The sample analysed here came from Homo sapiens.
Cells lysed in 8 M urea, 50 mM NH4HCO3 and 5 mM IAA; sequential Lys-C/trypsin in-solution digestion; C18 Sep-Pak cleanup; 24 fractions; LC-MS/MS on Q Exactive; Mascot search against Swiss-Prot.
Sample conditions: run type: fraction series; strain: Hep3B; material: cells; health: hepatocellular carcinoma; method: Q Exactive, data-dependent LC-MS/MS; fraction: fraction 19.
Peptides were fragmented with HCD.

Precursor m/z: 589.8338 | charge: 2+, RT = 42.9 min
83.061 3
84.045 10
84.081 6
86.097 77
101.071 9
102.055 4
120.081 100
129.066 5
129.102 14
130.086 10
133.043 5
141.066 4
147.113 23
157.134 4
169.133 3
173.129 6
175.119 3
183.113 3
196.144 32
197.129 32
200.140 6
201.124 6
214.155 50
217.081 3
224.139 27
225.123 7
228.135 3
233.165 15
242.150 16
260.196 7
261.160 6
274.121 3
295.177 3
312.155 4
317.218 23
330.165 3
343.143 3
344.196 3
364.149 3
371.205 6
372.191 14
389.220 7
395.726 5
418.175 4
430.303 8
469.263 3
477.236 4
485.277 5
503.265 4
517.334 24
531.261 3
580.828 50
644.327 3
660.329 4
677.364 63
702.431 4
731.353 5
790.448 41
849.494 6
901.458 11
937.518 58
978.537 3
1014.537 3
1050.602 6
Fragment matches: immonium Q-NH3 = 84.05, immonium K-NH3 = 84.08, immonium L/I = 86.10, a1 = 101.07, immonium F = 120.08, y1-H2O = 129.10, y1-NH3 = 130.09, immonium C(cam) = 133.04, y1 = 147.11, int. SL-CO = 173.13, int. SL-H2O = 183.11, int. SL = 201.12, a2 = 214.16, b2-H2O = 224.14, b2-NH3 = 225.12, int. LF-CO = 233.17, b2 = 242.15, y2 = 260.20, int. LF = 261.16, int. LC[Carbamidomethyl] = 274.12, y3 = 317.22, b3-H2O = 371.21, b3-NH3 = 372.19, b3 = 389.22, y7++ = 395.73, int. C[Carbamidomethyl]SLG = 418.18, y4 = 430.30, y8++ = 469.26, b4-NH3 = 485.28, y5 = 517.33, p-H2O++ = 580.83, b5-H2O = 644.33, y6 = 677.36, b6-H2O = 731.35, y7 = 790.45, b8-H2O = 901.46, y8 = 937.52, b9-H2O = 1014.54, y9 = 1050.60
Call: QLFLC[Carbamidomethyl]SLGLK [near certain, 99%]
PTMs: carbamidomethylation on C5
Molecular formula: C54H91N13O14S
Calculated mass: 1177.6529 Da
Precursor mass error: +0.1 ppm
Matched intensity: 83%
Taxon: Homo sapiens